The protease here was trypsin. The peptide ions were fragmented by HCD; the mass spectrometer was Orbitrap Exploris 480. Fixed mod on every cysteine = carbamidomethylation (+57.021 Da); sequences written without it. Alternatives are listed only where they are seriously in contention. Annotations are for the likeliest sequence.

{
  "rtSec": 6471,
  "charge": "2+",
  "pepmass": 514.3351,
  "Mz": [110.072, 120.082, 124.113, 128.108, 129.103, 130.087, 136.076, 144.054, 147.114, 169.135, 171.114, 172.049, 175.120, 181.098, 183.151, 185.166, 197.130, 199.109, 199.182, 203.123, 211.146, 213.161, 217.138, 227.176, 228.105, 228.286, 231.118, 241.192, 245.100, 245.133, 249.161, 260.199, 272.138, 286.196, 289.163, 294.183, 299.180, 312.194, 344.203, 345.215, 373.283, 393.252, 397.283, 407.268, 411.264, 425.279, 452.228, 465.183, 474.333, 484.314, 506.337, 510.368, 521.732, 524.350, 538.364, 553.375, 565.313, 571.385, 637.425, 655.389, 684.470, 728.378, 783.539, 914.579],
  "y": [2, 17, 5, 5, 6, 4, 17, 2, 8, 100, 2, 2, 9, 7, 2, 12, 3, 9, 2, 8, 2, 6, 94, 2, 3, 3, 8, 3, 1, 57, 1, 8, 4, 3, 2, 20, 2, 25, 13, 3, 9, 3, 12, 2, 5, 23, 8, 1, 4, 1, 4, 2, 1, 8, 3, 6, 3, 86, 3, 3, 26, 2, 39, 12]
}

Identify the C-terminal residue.
Lysine, symbol K.

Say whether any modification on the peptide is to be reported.
Modifications to report: none.

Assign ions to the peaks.
129.103: y1-H2O; 130.087: y1-NH3; 147.114: y1; 171.114: internal PT-CO; 181.098: internal PT-H2O; 183.151: internal IP-CO; 185.166: internal VI-CO; 199.109: internal PT; 199.182: internal LI-CO; 203.123: internal MV-CO; 211.146: internal IP; 213.161: internal VI; 217.138: a2; 227.176: internal LI; 231.118: internal MV; 245.133: b2; 260.199: y2; 286.196: y5^2+; 294.183: internal IPT-H2O; 312.194: internal IPT; 344.203: b3; 373.283: y3; 411.264: internal VIPT; 425.279: internal IPTL; 474.333: y4; 553.375: y5-H2O; 571.385: y5; 655.389: b6; 684.470: y6; 783.539: y7; 914.579: y8

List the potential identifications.
LMVIPTLIK 99%

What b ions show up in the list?
b2, b3 and b6.